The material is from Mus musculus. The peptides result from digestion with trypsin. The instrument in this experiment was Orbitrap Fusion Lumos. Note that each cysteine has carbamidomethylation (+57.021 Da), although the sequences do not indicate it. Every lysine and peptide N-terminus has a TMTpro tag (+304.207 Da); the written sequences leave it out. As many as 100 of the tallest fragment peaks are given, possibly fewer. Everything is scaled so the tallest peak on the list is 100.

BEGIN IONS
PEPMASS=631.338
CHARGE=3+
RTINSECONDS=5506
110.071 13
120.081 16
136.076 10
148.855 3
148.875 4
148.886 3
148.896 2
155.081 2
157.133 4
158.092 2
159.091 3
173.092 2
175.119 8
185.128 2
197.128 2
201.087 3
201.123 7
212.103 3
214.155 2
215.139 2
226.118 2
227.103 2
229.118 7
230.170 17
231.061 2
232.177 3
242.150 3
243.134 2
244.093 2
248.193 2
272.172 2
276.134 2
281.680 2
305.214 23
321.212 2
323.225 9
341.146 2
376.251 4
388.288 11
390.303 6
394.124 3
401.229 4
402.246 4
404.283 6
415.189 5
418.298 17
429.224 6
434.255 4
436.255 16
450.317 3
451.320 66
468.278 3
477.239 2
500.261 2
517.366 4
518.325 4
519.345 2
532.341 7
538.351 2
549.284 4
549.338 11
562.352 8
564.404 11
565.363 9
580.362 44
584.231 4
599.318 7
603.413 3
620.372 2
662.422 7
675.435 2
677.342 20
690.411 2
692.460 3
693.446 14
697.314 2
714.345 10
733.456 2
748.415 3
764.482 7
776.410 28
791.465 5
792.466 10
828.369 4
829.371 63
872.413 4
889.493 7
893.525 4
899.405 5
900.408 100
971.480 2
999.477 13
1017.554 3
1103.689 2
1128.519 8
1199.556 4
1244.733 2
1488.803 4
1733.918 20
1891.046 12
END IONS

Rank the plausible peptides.
1) MYDDAVEAIEK [99%]

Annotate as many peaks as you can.
y1+ 451.32, y2+ 580.36, y3+ 693.45, y4+ 764.48, y5+ 893.53, b1+ 436.26, b2+ 599.32, b3+ 714.35, b4+ 829.37, b5+ 900.41, b6+ 999.48, b7+ 1128.52, b8+ 1199.56, y2-H2O+ 562.35, y2-H2O++ 281.68, y3-H2O+ 675.44, a5+ 872.41, a6+ 971.48, internal AI-CO 157.13, internal EA-CO 173.09, internal AI 185.13, internal EA 201.09, internal VE-CO 201.12, internal IE-CO 215.14, internal VE 229.12, internal DD 231.06, internal IE 243.13, internal YDD 394.12, Imm-Y 136.08, whole tag 305.21

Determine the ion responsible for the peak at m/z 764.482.
The signal at m/z 764.482 corresponds to y4+, namely the last 4 residues (AIEK), charge 1+.

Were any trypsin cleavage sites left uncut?
Count: 0.

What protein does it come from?
Mannosyl-oligosaccharide 1,2-alpha-mannosidase IB (Man1a2, P39098), residues 422 to 432.

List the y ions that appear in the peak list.
y1, y2, y3, y4 and y5.